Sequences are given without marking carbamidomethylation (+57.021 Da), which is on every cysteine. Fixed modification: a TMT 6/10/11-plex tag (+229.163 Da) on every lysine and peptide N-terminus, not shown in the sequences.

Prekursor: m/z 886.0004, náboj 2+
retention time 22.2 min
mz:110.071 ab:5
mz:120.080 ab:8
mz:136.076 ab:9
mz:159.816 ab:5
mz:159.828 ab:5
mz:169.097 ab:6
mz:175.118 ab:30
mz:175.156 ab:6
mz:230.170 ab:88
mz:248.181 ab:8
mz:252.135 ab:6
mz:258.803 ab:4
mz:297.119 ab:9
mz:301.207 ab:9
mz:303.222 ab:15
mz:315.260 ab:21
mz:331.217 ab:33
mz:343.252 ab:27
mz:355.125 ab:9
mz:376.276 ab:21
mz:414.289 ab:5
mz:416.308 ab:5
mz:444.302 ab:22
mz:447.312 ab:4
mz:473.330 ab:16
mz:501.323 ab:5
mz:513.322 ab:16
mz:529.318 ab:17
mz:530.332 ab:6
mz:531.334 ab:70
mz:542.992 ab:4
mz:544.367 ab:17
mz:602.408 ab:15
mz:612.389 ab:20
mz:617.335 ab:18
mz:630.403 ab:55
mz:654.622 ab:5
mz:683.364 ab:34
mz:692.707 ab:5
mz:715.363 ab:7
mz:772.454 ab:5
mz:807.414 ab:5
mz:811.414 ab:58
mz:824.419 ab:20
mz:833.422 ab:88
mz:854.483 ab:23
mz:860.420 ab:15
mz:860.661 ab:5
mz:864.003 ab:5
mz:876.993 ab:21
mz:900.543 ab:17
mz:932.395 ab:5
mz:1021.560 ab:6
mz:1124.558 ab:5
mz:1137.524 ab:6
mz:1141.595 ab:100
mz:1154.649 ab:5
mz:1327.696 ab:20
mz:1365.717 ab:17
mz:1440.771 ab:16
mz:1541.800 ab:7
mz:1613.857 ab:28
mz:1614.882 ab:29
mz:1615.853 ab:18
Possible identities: {"TLSVPALGGEQSLNR": "very strong, 99%"}
Modified residues: only the fixed ones; Molecular formula: C73[13C]4H132N21[15N]O25; Matched intensity: 48%; Bonds covered: 7 of 14; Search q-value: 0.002
Ion assignments:
175.118  y1
230.170  intact tag
303.222  a1
331.217  b1
416.308  a2
444.302  b2
513.322  b3-H2O
531.334  b3
602.408  a4
612.389  b4-H2O
617.335  y5
630.403  b4
860.420  y8
876.993  precursor-H2O++
1124.558  y11-NH3
1141.595  y11
1154.649  b10
1327.696  y13
1440.771  y14

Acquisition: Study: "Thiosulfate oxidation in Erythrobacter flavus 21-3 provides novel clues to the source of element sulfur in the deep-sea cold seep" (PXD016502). Taxon: Qipengyuania flava. Conditions of this sample: strain: 21-3; genome: CP032228; material: cells; genotype: wild type; medium: 2216E marine broth in artificial seawater. Digested with trypsin. The spectra come from Q Exactive Plus, and fragmentation was by HCD.